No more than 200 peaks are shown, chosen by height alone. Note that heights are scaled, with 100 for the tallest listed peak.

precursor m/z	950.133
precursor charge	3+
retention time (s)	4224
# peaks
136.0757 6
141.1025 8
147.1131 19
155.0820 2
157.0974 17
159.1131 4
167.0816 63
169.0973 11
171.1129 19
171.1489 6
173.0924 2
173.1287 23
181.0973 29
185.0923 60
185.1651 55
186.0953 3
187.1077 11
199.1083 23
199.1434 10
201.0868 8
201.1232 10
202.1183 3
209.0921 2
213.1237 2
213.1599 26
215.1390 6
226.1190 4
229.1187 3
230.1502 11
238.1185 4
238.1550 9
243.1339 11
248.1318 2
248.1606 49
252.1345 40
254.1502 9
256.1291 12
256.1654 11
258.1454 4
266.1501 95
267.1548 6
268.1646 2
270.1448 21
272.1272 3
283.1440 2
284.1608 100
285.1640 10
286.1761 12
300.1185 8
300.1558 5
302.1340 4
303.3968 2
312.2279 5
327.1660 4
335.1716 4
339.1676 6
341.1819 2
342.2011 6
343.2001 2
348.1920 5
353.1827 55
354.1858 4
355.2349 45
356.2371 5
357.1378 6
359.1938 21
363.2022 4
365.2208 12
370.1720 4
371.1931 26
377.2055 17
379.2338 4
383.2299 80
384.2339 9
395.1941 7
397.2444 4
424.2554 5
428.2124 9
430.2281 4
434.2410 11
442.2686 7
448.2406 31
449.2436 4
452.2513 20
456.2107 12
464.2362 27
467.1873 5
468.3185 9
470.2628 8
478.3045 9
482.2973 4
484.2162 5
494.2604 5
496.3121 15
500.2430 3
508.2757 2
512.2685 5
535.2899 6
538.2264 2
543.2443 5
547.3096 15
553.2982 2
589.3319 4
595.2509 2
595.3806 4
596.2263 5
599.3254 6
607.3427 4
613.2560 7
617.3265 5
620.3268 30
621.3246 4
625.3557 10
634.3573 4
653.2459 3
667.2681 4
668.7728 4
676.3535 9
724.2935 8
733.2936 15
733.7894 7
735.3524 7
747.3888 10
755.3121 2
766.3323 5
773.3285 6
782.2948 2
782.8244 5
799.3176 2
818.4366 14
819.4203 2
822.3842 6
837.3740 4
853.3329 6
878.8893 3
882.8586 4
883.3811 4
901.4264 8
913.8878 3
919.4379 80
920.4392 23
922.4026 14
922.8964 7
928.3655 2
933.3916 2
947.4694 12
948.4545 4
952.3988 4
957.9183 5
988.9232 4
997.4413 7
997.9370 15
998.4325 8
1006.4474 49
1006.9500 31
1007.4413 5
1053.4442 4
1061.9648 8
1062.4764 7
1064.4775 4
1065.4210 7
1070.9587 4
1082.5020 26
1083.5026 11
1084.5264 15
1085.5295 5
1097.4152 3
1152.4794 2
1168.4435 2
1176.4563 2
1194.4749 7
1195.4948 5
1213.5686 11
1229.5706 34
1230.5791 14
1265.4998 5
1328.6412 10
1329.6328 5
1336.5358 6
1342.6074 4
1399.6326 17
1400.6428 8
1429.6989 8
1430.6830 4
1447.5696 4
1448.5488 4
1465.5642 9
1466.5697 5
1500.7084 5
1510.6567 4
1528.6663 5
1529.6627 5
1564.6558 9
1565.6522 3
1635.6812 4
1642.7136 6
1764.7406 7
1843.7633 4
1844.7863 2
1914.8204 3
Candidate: VIPSVVIEPASNNEGEEHEAAEVAETK [0.99]
PTMs: none
Calculated mass: 2847.3774 Da
Matched intensity: 43%
Organism: Felis catus
Neutral mass: 2847.377 Da
Stretches of unproven order: V1-I2, P3-S4, E19-A20
Peak assignments:
147.1131,y1
185.1651,a2
213.1599,b2
230.1502,y2-H2O
238.1185,int. PAS-H2O
248.1606,y2
256.1291,int. PAS
266.1501,int. PSV-H2O
267.1548,int. PSV-H2O+i
268.1646,int. SVV-H2O
284.1608,int. PSV
285.1640,int. PSV+i
286.1761,int. SVV
300.1558,int. AEV
302.1340,int. AET
312.2279,int. VVI
342.2011,int. VIE
359.1938,y3-H2O
370.1720,int. PASN
371.1931,int. AAEV
377.2055,y3
379.2338,b4-H2O
383.2299,int. PSVV
384.2339,int. PSVV+i
397.2444,b4
430.2281,y4-H2O
448.2406,y4
449.2436,y4+i
467.1873,int. EHEA
468.3185,a5
478.3045,b5-H2O
484.2162,int. PASNN
496.3121,b5
547.3096,y5
595.3806,b6
613.2560,int. PASNNE
625.3557,int. PSVVIE
676.3535,y6
747.3888,y7
878.8893,y16²⁺
913.8878,y17-NH3²⁺
922.4026,y17²⁺
922.8964,y17²⁺+i
947.4694,y9
957.9183,y18²⁺
997.4413,y19-H2O²⁺
997.9370,y19-NH3²⁺
998.4325,y19-NH3²⁺+i
1006.4474,y19²⁺
1006.9500,y19²⁺+i
1061.9648,y20-H2O²⁺
1070.9587,y20²⁺
1084.5264,y10
1085.5295,y10+i
1213.5686,y11
1342.6074,y12
1399.6326,y13
1400.6428,y13+i
1510.6567,y14-H2O
1528.6663,y14
1529.6627,y14+i
1642.7136,y15
1914.8204,y18
Probably mixed in: SIPTATVFYPSDGVSTEK, charge 2, m/z 949.97; its peaks: b2 201.1232, y4 464.2362, b5 470.2628, y6 620.3268, y7 735.3524, y8 822.3842, y9 919.4379, y10 1082.5020, y11 1229.5706, y12 1328.6412

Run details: The sample was sourced from Felis catus. Digestion of the proteins employed trypsin. Instrument and fragmentation method: Q Exactive HF, HCD.